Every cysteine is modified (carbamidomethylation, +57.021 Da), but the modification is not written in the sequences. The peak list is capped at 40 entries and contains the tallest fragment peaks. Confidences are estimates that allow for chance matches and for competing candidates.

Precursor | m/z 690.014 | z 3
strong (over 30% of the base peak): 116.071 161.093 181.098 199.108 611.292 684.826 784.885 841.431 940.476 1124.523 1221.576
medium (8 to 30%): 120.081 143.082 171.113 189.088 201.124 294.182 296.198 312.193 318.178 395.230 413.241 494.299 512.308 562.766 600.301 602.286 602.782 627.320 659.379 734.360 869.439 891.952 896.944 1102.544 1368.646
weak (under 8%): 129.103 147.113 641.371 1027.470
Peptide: STPTLTVFPPSTEELQGNK, carrying a sodium ion in place of a proton (+21.982 Da) at an undetermined site (90%)
Peak identities:
- y1, 147.113
- y3, 318.178
- y9, 1027.470
- y10, 1124.523
- y10^2, 562.766
- y11, 1221.576
- y11^2, 611.292
- y12, 1368.646
- y12^2, 684.826
- y13^2, 734.360
- y14^2, 784.885
- y15^2, 841.431
- y16^2, 891.952
- y17^2, 940.476
- y17^3, 627.320
- b2, 189.088
- y1-H2O, 129.103
- y11-H2O^2, 602.286
- y11-NH3^2, 602.782
- a2, 161.093
- internal TP-CO, 171.113
- internal TP-H2O, 181.098
- internal TP, 199.108
- internal TV, 201.124
- internal PTL-H2O, 294.182
- internal PTL, 312.193
- internal TPTL, 413.241
- internal PTLTV, 512.308
- internal PTLTVF, 659.379
- Imm-F, 120.081

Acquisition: The biological material was derived from Homo sapiens. Proteins were digested with trypsin. Tandem mass spectra were obtained on Q Exactive by means of HCD fragmentation.